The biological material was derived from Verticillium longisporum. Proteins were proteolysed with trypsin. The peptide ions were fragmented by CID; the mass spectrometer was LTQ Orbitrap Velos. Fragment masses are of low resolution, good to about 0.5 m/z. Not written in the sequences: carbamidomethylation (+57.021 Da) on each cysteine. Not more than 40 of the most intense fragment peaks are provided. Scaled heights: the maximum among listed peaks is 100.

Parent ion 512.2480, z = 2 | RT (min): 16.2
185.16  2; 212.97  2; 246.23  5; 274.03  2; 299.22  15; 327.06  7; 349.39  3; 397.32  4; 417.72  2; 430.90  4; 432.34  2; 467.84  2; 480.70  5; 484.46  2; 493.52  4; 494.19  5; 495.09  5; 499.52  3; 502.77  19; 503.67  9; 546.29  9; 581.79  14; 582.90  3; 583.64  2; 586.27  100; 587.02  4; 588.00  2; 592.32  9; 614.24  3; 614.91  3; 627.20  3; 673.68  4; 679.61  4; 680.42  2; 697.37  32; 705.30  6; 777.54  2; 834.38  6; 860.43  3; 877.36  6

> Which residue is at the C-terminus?
Lysine, i.e. K.

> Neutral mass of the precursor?
From (m/z − 1.00728) × 2 we get 1022.481 Da.

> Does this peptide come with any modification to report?
No, nothing to report.

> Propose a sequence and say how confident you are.
YYNADIHK
Estimated probability: 0.99
Alternative assignments: none in contention

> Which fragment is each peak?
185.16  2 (?); 212.97  2 (?); 246.23  5 (?); 274.03  2 (?); 299.22  15 (a2); 327.06  7 (b2); 349.39  3 (?); 397.32  4 (y3); 417.72  2 (?); 430.90  4 (?); 432.34  2 (?); 467.84  2 (?); 480.70  5 (?); 484.46  2 (?); 493.52  4 (?); 494.19  5 (?); 495.09  5 (b4-NH3); 499.52  3 (?); 502.77  19 (p-H2O^2); 503.67  9 (?); 546.29  9 (?); 581.79  14 (?); 582.90  3 (?); 583.64  2 (?); 586.27  100 (?); 587.02  4 (?); 588.00  2 (?); 592.32  9 (?); 614.24  3 (?); 614.91  3 (?); 627.20  3 (b5); 673.68  4 (?); 679.61  4 (?); 680.42  2 (?); 697.37  32 (y6); 705.30  6 (?); 777.54  2 (?); 834.38  6 (?); 860.43  3 (?); 877.36  6 (b7)

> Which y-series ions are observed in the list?
y3 and y6.